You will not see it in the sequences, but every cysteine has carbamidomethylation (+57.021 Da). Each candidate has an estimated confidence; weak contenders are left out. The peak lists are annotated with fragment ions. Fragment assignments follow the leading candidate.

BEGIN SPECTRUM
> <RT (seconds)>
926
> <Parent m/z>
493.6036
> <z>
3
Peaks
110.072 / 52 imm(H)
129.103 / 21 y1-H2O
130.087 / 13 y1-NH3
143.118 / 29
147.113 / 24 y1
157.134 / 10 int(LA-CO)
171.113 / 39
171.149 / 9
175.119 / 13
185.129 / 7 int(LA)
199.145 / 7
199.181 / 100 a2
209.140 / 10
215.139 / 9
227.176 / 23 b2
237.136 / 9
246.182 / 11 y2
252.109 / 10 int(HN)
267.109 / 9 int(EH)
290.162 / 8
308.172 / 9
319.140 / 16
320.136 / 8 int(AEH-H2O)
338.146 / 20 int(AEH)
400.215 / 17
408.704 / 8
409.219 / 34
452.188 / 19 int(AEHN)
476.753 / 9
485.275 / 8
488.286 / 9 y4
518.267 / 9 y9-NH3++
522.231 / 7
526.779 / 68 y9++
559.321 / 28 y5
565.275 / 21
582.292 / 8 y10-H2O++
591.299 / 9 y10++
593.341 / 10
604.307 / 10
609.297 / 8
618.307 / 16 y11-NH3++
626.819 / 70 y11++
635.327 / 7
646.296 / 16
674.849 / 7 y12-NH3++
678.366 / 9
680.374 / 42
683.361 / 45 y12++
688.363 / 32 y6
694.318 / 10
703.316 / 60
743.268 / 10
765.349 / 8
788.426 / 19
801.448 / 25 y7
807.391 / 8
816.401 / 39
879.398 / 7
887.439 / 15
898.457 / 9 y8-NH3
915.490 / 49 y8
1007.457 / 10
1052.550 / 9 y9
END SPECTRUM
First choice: LLAEHNLEANQVK (0.99)
Modifications: none; Calculated mass: 1477.7889 Da; Mass error: +0.1 ppm; Cleavages seen: 11 of 12; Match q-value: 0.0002; Protein: Dihydrolipoyllysine-residue succinyltransferase component of 2-oxoglutarate dehydrogenase complex (VC_2086, Q9KQB4); Residues: 120-132; Protein's organism: Vibrio cholerae; Neutral mass: 1477.789 Da

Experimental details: Derived from Vibrio cholerae O1 biovar El Tor str. N16961. Sample conditions: strain: N16961; material: membrane fraction; fraction: gel band 10. Digestion of the proteins employed trypsin. Mass spectrometer used: Orbitrap Fusion Lumos.